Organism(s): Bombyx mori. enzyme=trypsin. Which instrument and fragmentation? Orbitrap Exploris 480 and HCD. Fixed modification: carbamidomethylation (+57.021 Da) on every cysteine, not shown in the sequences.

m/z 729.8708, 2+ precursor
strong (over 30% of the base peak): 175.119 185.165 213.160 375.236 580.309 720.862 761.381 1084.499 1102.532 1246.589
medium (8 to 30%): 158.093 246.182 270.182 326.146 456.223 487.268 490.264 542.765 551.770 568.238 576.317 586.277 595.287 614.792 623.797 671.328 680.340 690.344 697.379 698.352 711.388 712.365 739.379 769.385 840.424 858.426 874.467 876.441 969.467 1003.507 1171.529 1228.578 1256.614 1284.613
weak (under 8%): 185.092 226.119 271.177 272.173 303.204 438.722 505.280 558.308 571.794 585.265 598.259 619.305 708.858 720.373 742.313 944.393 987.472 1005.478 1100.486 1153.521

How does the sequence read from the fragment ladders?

The precursor sits at m/z 729.8708 with charge 2+, so the neutral mass is 1457.727 Da.

y ladder from the C-terminus, baseline water + proton = 19.018:
y1 175.119: +156.101 = R
y3 375.236: +200.117 = a gap consistent with L/I + S, or T + V
y4 490.264: +115.028 = D
y5 619.305: +129.041 = E
y6 690.344: +71.039 = A
y7 761.381: +71.037 = A
y8 874.467: +113.086 = L/I
y9 1003.507: +129.040 = E
From the end of the y ladder to the whole peptide (MH+): 455.23 = a stretch of undetermined residues

Series: b; read from: N-terminus; start: a proton (1.007):
b2 185.092: +184.085 = a gap consistent with P + S
b4 456.223: +271.131 = a gap consistent with D + R
b5 585.265: +129.042 = E
b6 698.352: +113.087 = L/I
b7 769.385: +71.033 = A
b8 840.424: +71.039 = A
b9 969.467: +129.043 = E
b10 1084.499: +115.032 = D
b11 1171.529: +87.030 = S
b12 1284.613: +113.084 = L/I
MH+ - H2O - last b ion: 156.11 = R

From these steps alone: [184.085][271.131]ELAAEDSLR. Mass does not tell L from I, so L stands for either.

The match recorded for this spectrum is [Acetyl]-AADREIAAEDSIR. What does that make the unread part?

184.085: [Acetyl]-AA, 184.085 by calculation
271.131: DR, 271.128 by calculation
The whole peptide comes to 1457.711 Da, against 1457.727 measured.

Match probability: 90%
Fragment ions:
y(1)-NH3 158.09
y(1) 175.12
b(2) 185.09
y(2)-NH3 271.18
y(3) 375.24
b(4) 456.22
y(4) 490.26
b(5)-NH3 568.24
y(10)-NH3^2+ 571.79
y(10)^2+ 580.31
b(5) 585.27
y(5) 619.31
b(6)-H2O 680.34
y(6) 690.34
b(6) 698.35
precursor-H2O^2+ 720.86
y(7) 761.38
b(7) 769.39
b(8) 840.42
y(8) 874.47
b(9) 969.47
y(9) 1003.51
b(10) 1084.50
b(11)-H2O 1153.52
b(11) 1171.53
a(12) 1256.61
b(12) 1284.61